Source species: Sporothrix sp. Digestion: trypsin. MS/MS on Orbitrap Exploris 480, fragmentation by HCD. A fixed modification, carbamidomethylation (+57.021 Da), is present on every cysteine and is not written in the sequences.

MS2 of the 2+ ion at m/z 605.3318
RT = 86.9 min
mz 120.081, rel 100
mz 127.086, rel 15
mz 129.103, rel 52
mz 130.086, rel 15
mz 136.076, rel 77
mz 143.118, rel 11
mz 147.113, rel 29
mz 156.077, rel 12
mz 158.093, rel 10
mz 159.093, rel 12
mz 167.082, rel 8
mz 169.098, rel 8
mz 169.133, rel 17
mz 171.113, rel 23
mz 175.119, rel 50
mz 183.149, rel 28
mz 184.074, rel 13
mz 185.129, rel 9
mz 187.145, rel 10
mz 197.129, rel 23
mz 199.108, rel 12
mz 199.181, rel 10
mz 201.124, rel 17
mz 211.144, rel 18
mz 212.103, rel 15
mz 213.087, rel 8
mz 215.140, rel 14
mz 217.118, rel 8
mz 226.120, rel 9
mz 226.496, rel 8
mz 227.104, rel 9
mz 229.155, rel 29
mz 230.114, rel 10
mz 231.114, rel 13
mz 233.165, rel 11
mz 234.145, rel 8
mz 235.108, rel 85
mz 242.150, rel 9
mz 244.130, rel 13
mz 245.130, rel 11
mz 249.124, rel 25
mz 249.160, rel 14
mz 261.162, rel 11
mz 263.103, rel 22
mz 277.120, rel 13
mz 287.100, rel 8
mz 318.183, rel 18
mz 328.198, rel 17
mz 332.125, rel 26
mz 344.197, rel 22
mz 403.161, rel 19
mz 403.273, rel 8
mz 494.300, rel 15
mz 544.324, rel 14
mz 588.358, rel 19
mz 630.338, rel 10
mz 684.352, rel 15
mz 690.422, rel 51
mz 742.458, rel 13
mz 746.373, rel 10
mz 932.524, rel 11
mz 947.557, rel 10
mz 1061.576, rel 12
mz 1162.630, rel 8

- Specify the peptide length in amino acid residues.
  Peptide length = 11 residues.

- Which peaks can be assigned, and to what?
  {"147.11": "y1 +K", "234.15": "y2 +S", "494.30": "y4 +FL", "690.42": "y6 +PV", "947.56": "y9 +SAV", "263.10": "b2 +DF", "129.10": "y1-18", "130.09": "y1-17", "217.12": "y2-17", "332.13": "b3-18", "403.16": "b4-18", "235.11": "a2", "344.20": "internal-PVF", "120.08": "imm. F"}

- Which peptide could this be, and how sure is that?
  #1 DFSAVPVFLSK (confidence 99%)

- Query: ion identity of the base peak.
  m/z 120.081 is labelled imm. F, which refers to the immonium ion of phenylalanine.

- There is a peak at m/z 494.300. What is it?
  mz=494.300; ion=y4; description=the last 4 residues (FLSK), charge 1+

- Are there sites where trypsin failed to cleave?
  None present.

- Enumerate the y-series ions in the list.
  y1, y2, y4, y6 and y9.